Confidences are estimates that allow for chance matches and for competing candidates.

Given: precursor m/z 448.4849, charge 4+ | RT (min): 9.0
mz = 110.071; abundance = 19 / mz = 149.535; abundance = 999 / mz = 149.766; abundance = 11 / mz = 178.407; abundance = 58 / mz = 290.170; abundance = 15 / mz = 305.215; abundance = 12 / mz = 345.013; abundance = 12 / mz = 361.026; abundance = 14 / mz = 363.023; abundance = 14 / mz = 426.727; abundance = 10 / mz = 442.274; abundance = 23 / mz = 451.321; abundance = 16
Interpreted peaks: immonium H at 110.071, b2++ at 290.170, intact tag at 305.215, b4++ at 426.727, b1 at 442.274, y1 at 451.321
Possible identities:
  [+304.2071]-HHLC[+57.0215]EPDM[+15.9949]K[+304.2071], probability 90%
PTMs: a TMTpro tag on the N-terminus, carbamidomethylation on C4, oxidation on M8 and a TMTpro tag on K9
Precursor mass error: +0.2 ppm
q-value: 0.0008
Source protein: MMS19 nucleotide excision repair protein homolog (MMS19, Q96T76)
Location: 358-366

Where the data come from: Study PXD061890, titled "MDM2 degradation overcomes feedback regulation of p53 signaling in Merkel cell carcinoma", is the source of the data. In terms of species, the sample is from Homo sapiens. The digest was prepared with trypsin. Instrument: Orbitrap Fusion Lumos; fragmentation: HCD.